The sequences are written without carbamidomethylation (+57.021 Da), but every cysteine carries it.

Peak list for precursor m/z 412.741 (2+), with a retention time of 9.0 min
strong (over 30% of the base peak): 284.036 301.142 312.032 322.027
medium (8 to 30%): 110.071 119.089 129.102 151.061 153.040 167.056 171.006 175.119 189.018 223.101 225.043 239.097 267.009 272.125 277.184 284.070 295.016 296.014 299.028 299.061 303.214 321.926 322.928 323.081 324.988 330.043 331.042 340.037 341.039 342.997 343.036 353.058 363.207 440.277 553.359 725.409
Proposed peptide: VGDIHKR - 98%
Mods: none
Molecular formula: C35H61N13O10
Share of listed intensity explained: 18%
Cleavages seen: 5 of 6
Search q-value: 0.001
Observed mass: 823.467 Da
Matched peaks:
immonium H	110.071
a2	129.102
y1	175.119
b3	272.125
y4^2+	277.184
y2	303.214
y6^2+	363.207
y3	440.277
y4	553.359
y6	725.409

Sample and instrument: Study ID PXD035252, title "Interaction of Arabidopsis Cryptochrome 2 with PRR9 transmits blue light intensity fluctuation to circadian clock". The biological material was derived from Arabidopsis thaliana. The study asks how blue light intensity reaches the Arabidopsis circadian clock, showing that CRY2 binds the clock protein PRR9 and limits its phosphorylation. Immunoprecipitation-mass spectrometry of PRR9-GFP from blue-light-exposed transgenic seedlings, in biological replicates, was used to map in vivo PRR9 phosphorylation sites. Conditions of this sample: genotype: PRR9:PRR9-GFP transgenic; material: seedlings; treatment: blue light 40 µmol m-2 s-1; time: 5 h blue light from ZT0 (ZT5); medium: MS medium with 3% sucrose; extract: GFP-Trap immunoprecipitation of PRR9-GFP, on-bead trypsin digest. The proteins were cleaved with trypsin. Fragmentation: HCD; instrument: Orbitrap Fusion Lumos.